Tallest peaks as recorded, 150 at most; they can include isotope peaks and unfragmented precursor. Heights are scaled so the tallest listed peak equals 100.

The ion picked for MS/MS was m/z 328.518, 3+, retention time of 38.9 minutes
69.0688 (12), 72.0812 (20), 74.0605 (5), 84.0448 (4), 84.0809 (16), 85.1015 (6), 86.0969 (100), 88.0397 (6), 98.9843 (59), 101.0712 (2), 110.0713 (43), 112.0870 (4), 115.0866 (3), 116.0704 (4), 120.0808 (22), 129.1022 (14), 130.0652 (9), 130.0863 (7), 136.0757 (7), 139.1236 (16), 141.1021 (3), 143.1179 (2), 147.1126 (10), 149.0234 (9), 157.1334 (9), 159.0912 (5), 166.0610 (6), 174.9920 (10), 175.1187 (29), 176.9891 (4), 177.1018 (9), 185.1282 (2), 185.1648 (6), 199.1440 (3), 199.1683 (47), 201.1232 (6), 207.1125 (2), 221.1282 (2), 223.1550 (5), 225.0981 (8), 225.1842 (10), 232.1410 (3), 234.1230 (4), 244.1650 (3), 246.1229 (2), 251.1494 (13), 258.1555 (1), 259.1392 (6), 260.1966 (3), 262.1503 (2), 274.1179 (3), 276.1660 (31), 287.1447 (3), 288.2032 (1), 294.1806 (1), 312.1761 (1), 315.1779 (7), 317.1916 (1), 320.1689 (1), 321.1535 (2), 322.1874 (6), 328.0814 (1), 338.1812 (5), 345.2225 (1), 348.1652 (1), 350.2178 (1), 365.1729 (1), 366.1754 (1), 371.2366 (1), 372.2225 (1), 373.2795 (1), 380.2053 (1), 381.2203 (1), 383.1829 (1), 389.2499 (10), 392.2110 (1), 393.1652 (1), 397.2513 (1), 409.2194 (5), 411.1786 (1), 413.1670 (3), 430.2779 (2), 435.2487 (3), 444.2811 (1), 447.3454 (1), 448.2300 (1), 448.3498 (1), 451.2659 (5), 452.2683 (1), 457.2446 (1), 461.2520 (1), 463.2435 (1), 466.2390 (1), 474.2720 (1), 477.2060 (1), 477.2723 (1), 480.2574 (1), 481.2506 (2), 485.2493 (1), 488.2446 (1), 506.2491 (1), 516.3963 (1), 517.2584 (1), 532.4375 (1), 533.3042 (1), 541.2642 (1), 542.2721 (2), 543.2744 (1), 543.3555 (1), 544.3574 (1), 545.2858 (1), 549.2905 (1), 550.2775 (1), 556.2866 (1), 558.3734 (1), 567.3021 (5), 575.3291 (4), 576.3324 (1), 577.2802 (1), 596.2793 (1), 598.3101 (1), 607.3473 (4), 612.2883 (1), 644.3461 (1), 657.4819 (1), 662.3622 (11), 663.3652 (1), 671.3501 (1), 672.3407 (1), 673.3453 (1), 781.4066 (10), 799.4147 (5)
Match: ALHSWITR
Posterior probability: 0.99
Elemental formula: C45H70N14O11
Calculated monoisotopic mass: 982.5348 Da
Source protein: Proteasome subunit beta (G4LYE6)
Peptide ends: one end was not made by the enzyme
Stretches of unproven order: A1-L2
Peak labels: 74.0605 (imm(T)), 86.0969 (imm(L/I)), 110.0713 (imm(H)), 112.0870 (imm(R-17)), 157.1334 (a2), 159.0912 (imm(W)), 175.1187 (y1), 185.1282 (b2), 258.1555 (y2-18), 259.1392 (y2-17), 276.1660 (y2), 320.1689 (internal-LHS-18), 322.1874 (b3), 338.1812 (internal-LHS), 371.2366 (y3-18), 372.2225 (y3-17), 389.2499 (y3), 393.1652 (internal-HSW-18), 409.2194 (b4), 411.1786 (internal-HSW), 575.3291 (y4), 576.3324 (y4 iso1), 644.3461 (y5-18), 662.3622 (y5), 663.3652 (y5 iso1), 781.4066 (y6-18), 799.4147 (y6)

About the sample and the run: Sample origin: Schistosoma mansoni. Experimental condition: material: male head; time: adult, 45 days after mouse infection; sex: male. enzyme=trypsin.